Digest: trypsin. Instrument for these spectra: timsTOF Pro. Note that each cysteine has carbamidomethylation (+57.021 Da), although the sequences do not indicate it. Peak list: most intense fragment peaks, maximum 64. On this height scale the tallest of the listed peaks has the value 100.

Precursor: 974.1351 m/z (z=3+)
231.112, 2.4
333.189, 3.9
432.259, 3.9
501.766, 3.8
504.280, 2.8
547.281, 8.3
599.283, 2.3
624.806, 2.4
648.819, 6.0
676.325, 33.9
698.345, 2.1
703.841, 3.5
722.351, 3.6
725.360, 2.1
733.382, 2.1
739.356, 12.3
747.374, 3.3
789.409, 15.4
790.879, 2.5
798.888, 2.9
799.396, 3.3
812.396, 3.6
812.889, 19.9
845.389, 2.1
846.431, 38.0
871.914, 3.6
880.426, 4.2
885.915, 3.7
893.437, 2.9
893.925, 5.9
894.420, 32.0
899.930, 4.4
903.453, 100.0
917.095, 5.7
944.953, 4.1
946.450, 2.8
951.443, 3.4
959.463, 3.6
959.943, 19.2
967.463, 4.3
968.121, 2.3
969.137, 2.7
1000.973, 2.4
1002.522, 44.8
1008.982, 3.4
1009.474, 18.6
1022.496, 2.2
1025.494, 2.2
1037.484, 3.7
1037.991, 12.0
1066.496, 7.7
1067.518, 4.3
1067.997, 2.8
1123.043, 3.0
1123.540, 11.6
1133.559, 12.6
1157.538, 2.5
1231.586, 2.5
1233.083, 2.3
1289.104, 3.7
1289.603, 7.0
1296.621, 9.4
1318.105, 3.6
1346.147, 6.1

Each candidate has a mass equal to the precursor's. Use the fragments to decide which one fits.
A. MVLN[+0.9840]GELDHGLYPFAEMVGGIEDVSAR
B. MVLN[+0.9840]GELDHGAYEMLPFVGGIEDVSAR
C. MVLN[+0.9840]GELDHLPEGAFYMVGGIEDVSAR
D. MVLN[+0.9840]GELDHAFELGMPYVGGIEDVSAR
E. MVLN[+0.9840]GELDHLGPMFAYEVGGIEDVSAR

Option C. Compare the matched b and y ions: 19 for A, 17 for B, 26 for C, 17 for D and 18 for E.

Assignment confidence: 0.95
Fragment ions: 231.112: b2; 333.189: y3; 432.259: y4; 501.766: y10^2; 547.281: y5; 648.819: y12^2; 676.325: y6; 703.841: b13^2; 722.351: y13^2; 739.356: b14^2; 789.409: y7; 812.889: b15^2; 846.431: y8; 885.915: b16-17^2; 894.420: b16^2; 903.453: y9; 959.943: b17^2; 968.121: precursor-18^3; 1000.973: b18-17^2; 1002.522: y10; 1009.474: b18^2; 1037.991: b19^2; 1066.496: b20^2; 1123.043: b21^2; 1123.540: b10; 1133.559: y11; 1231.586: y23^2; 1289.104: y24^2; 1289.603: y24^2 iso1; 1296.621: y12